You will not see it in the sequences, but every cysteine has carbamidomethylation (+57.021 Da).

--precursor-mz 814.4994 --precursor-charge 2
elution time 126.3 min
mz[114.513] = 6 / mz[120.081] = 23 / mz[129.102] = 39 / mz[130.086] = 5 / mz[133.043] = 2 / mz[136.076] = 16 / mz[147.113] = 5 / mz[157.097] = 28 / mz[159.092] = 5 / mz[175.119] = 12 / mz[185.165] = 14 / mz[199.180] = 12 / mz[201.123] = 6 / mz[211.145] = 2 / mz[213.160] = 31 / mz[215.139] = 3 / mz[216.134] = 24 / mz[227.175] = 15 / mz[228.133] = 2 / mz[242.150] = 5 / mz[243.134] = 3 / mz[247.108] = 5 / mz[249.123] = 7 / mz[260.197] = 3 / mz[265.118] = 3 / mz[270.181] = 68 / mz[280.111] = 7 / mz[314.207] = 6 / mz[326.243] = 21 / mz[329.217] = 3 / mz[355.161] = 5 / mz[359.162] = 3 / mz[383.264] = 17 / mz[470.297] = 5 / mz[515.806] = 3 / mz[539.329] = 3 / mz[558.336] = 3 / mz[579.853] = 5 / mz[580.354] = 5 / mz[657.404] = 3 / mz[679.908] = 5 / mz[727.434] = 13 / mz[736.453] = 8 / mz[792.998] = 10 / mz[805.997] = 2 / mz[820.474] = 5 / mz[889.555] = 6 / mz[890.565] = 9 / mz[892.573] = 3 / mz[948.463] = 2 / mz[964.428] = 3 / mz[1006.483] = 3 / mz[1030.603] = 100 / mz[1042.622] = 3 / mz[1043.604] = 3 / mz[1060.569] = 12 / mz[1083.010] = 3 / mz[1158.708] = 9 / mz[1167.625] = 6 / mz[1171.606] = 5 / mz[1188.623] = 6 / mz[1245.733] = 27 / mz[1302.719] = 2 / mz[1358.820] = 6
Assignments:
| m/z | ion |
|---|---|
| 175.119 | y1 |
| 558.336 | y5 |
| 657.404 | y6 |
| 820.474 | y7 |
| 1030.603 | y9 |
| 515.806 | y9²⁺ |
| 1158.708 | y10 |
| 579.853 | y10²⁺ |
| 1245.733 | y11 |
| 1358.820 | y12 |
| 679.908 | y12²⁺ |
| 736.453 | y13²⁺ |
| 157.097 | b1 |
| 270.181 | b2 |
| 383.264 | b3 |
| 470.297 | b4 |
| 129.102 | a1 |
| 199.180 | int. LI-CO |
| 201.123 | int. IS |
| 211.145 | int. PL |
| 216.134 | int. SK |
| 227.175 | int. LI |
| 314.207 | int. LIS |
| 329.217 | int. ISK |
| 136.076 | Y immonium |
| 580.354 | y10²⁺ iso1 |
First choice: [Carbamyl]-ILISKPLYVALAQR - probable, 85%
Monoisotopic mass: 1626.9821 Da
Explained intensity: 63%
Bonds covered: 9 of 13
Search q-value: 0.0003
Species: Nematostella vectensis
Precursor neutral mass: 1626.984 Da
Order taken from the database: P6-L7, A10-Q13

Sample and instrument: In terms of species, the sample is from Nematostella vectensis. Proteins were cut into peptides with trypsin. The fragmentation method was HCD, and the measurements were made on Q Exactive.